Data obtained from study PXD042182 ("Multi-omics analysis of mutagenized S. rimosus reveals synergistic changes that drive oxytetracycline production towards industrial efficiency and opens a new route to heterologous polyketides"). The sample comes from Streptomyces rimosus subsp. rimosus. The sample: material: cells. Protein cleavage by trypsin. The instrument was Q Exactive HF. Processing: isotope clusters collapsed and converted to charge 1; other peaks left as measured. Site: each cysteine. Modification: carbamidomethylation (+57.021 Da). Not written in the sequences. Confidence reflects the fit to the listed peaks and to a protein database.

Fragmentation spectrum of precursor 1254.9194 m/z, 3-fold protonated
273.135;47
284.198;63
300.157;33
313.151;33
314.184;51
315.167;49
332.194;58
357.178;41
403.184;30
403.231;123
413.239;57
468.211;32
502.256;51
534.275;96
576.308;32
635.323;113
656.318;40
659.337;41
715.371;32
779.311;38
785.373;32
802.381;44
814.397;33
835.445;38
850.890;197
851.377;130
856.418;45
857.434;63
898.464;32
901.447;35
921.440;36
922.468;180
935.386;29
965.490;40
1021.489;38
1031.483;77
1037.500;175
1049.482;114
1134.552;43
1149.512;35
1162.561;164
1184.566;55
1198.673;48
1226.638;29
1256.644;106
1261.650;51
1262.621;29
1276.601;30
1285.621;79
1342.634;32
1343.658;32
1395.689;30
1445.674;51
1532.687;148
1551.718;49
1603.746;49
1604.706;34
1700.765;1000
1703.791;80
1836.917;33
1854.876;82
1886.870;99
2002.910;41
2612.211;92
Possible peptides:
* GILEYTEDQIVSSDIVNWPASCTFDSSLTMAQGK [0.99]
Modified residues: only the fixed ones
Formula: C163H252N40O58S2
Precursor mass error: -2.0 ppm
Bonds covered: 21 of 33
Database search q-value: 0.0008
Taxon: Streptomyces rimosus
Order not fixed by the main ion series: G1-L3, T6-D8, S12-N17, S27-L28, Q32-K34
Annotated peaks:
b3 284.198
y3-H2O 314.184
y3-NH3 315.167
y3 332.194
DQI internal 357.178
SSDI internal 403.184
y4 403.231
b4 413.239
y5 534.275
b5 576.308
y6 635.323
b6-H2O 659.337
y8 835.445
y16^2+ 850.890
b8 921.440
y9 922.468
a9 1021.489
b9-H2O 1031.483
y10 1037.500
b9 1049.482
b10 1162.561
y11 1184.566
b11 1261.650
y12 1285.621
y13 1445.674
y14 1532.687
y15 1603.746
y16 1700.765
y17 1886.870